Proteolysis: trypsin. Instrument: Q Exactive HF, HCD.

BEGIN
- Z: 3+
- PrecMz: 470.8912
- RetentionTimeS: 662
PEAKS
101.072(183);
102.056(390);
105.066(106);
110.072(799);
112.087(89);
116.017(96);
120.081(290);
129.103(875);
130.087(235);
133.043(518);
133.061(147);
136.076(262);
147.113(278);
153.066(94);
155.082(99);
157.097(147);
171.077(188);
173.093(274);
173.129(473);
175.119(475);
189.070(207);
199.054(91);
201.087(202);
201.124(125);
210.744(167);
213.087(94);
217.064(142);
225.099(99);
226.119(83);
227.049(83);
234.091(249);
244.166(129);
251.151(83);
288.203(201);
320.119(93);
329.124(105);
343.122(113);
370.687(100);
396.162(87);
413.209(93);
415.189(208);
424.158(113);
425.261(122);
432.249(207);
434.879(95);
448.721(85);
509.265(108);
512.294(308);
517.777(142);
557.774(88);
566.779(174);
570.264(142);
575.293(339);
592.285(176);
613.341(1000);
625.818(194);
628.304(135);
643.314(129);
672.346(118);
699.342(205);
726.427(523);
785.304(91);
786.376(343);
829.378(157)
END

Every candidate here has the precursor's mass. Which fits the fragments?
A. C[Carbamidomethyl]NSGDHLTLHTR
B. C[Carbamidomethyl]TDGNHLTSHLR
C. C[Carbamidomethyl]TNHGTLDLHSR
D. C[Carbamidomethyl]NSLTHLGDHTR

(B)
A count of matched b and y ions gives 2 for A, 11 for B, 4 for C and 2 for D.

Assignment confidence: secure, 99%
Labelled peaks: [(175.119, "y(1)"), (288.203, "y(2)"), (425.261, "y(3)"), (512.294, "y(4)"), (613.341, "y(5)"), (726.427, "y(6)"), (432.249, "y(7)++"), (517.777, "y(9)++"), (575.293, "y(10)++"), (625.818, "y(11)++"), (343.122, "b(6)++"), (509.265, "y(9)-NH3++"), (566.779, "y(10)-NH3++"), (133.043, "a(1)"), (234.091, "a(2)"), (424.158, "internal DGNH"), (110.072, "imm(H)"), (112.087, "imm(R-NH3)")]